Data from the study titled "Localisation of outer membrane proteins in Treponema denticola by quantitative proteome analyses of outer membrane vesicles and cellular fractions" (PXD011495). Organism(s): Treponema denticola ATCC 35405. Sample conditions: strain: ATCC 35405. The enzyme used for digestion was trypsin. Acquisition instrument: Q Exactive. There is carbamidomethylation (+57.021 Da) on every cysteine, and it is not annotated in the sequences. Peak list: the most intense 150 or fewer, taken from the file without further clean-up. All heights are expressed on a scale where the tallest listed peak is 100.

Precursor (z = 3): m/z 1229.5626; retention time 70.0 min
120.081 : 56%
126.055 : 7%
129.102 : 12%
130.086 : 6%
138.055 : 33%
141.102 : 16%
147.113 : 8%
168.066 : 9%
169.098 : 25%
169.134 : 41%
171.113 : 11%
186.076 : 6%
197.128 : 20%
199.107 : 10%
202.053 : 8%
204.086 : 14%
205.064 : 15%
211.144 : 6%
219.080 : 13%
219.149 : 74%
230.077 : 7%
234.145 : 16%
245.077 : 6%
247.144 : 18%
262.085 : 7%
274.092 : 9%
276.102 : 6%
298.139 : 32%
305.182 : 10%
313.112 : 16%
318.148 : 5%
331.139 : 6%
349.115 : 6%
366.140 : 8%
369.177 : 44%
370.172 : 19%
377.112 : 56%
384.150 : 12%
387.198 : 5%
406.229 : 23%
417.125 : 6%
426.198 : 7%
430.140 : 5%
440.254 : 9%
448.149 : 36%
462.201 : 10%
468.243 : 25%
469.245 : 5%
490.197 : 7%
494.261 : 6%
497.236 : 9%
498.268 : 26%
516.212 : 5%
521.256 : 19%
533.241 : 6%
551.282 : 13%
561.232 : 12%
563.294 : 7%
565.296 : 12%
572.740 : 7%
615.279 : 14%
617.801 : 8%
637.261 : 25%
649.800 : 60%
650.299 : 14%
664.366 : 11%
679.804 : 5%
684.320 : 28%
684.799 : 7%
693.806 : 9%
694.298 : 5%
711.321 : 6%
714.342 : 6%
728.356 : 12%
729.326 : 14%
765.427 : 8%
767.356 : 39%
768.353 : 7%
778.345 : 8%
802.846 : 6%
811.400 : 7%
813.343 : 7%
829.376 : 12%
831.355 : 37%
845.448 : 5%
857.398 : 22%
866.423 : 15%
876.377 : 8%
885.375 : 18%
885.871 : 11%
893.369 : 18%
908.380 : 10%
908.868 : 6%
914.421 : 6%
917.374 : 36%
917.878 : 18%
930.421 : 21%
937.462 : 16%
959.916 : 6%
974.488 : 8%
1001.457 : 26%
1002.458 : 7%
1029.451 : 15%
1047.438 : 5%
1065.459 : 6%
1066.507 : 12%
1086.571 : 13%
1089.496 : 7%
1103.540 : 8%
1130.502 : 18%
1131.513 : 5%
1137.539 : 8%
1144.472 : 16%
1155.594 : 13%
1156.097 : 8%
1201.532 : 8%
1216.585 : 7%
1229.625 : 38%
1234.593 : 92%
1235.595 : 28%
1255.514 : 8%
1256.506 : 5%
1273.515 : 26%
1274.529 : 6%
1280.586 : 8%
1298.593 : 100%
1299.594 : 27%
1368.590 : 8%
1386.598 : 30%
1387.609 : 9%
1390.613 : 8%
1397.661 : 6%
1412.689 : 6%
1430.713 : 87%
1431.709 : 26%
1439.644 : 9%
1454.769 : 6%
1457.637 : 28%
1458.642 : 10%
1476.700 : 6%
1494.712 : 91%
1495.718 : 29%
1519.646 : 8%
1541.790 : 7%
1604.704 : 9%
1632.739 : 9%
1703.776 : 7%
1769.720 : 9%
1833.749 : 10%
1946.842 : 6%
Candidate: FVPTGNKTEEGDDELAM[Oxidation]GGDIPVPAEAVM[Oxidation]YDTASK (confidence 99%)
Calculated mass: 3685.6651 Da
Mass error: +0.2 ppm
Matched intensity: 57%
Bond coverage: 22 of 34
Protein: Lipoprotein, putative (TDE_1072, Q73NT0)
Taxon: Treponema denticola
Neutral mass: 3685.666 Da
Ions assigned: y1 +K (147.113) | y2 +S (234.145) | y3 +A (305.182) | y4 +T (406.229) | y5 +D (521.256) | y6 +Y (684.320) | y7 +M[Oxidation] (831.355) | y8 +V (930.421) | y9 +A (1001.457) | y10 +E (1130.502) | y11 +A (1201.532) | y12 +P (1298.593) | y12++ (649.800) | y13 +V (1397.661) | y14 +P (1494.712) | b2 +FV (247.144) | b8 (845.448) | b9 +E (974.488) | b10 +E (1103.540) | b13 +GDD (1390.613) | b14 +E (1519.646) | b15 +L (1632.739) | b16 +A (1703.776) | y1-H2O (129.102) | y1-NH3 (130.086) | y7-CH4SO (767.356) | y7-H2O (813.343) | y8-CH4SO (866.423) | y9-CH4SO (937.462) | y10-CH4SO (1066.507) | y11-CH4SO (1137.539) | y12-CH4SO (1234.593) | y12-H2O (1280.586) | y12-CH4SO++ (617.801) | y14-CH4SO (1430.713) | y14-H2O (1476.700) | b19-H2O (1946.842) | a2 (219.149) | GGD internal (230.077) | M[Oxidation]GG internal (262.085) | AM[Oxidation]G internal (276.102) | PAE internal (298.139) | AVM[Oxidation] internal (318.148) | PAEA internal (369.177) | PTGN internal (370.172) | M[Oxidation]GGD internal (377.112) | EGDD internal (417.125) | PAEAV internal (468.243) | PVPAE internal (494.261) | PTGNK internal (498.268) | PVPAEA internal (565.296) | PAEAVM[Oxidation] internal (615.279) | imm F (120.081) | PAEAV internal M+1 (469.245) | y12++ M+1 (650.299) | y7-CH4SO M+1 (768.353) | y9 M+1 (1002.458) | y10 M+1 (1131.513) | y12-CH4SO M+1 (1235.595) | y12 M+1 (1299.594) | y14-CH4SO M+1 (1431.709) | y14 M+1 (1495.718)